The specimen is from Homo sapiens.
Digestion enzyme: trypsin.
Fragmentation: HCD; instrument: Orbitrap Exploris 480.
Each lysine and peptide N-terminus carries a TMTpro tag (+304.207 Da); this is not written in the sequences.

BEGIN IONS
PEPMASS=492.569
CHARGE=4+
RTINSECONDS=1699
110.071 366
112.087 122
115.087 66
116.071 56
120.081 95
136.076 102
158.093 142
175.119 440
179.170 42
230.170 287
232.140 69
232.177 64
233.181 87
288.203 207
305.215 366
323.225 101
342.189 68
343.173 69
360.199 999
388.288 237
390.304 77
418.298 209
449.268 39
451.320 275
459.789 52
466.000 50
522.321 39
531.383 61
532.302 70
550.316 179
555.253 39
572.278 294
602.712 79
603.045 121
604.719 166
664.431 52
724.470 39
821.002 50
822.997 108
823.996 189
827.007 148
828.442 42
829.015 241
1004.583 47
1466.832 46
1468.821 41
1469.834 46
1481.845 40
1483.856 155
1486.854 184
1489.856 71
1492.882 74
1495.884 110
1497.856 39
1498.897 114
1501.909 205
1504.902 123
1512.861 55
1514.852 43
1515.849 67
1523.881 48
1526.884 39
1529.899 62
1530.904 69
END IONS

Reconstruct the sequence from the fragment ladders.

Precursor (4+) at m/z 492.569: neutral mass 1966.247 Da.

Beginning at water plus a proton (19.018), read the y ions from the C-terminus:
y1 175.119: +156.101 = R
y2 232.140: +57.021 = G
y3 360.199: +128.059 = Q
y5 572.278: +212.079 = a gap that fits D + P (order open)
y6 1004.583: +432.305 = K(+304.21)
From the final y ion to the full peptide (MH+): 962.67 = residues left unassigned

The b series goes from the N-terminus, and its starting value is a proton (1.007):
b1 418.298: +417.291 = L/I with the terminal +304.21
b2 531.383: +113.085 = L/I

b 531.383 plus y 1004.583 differs from the neutral mass plus two protons by 432.30 = K(+304.21)

What the steps support is LLKK{212.079}QGR; they leave the rest open. Read L as L or I.

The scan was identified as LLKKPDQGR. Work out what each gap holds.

212.079 Da is PD, whose residues add up to 212.080.
Total: 1966.251 Da calculated, 1966.247 Da from the precursor.

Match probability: 0.99
Ions assigned: 112.09 immonium R-NH3; 158.09 y1-NH3; 175.12 y1; 232.14 y2; 305.22 whole tag; 342.19 y3-H2O; 343.17 y3-NH3; 360.20 y3; 390.30 a1; 418.30 b1; 466.00 b4(3+); 531.38 b2; 555.25 y5-NH3; 572.28 y5; 1004.58 y6